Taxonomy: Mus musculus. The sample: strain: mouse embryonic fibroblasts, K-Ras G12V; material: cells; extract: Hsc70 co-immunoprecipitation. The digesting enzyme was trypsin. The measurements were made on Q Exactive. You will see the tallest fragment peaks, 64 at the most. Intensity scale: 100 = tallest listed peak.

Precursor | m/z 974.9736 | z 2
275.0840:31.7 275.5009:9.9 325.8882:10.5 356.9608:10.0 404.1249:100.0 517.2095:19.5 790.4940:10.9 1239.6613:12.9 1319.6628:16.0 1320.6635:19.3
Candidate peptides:
#1 C[Carbamidomethyl]NEIISWLDKNQTAEK | probable
Mods: carbamidomethylation on C1 | Monoisotopic mass: 1947.9360 Da | Explained intensity: 77% | Backbone bonds with an ion: 4 of 15 | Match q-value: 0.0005 | From protein: Heat shock cognate 71 kDa protein (Hspa8, P63017) | Protein positions: 574-589 | Organism: Mus musculus | Order taken from the database: C1-N2, S6-K16
Peak annotations:
1319.6628	y11
275.0840	b2
404.1249	b3
517.2095	b4
1320.6635	y11 M+1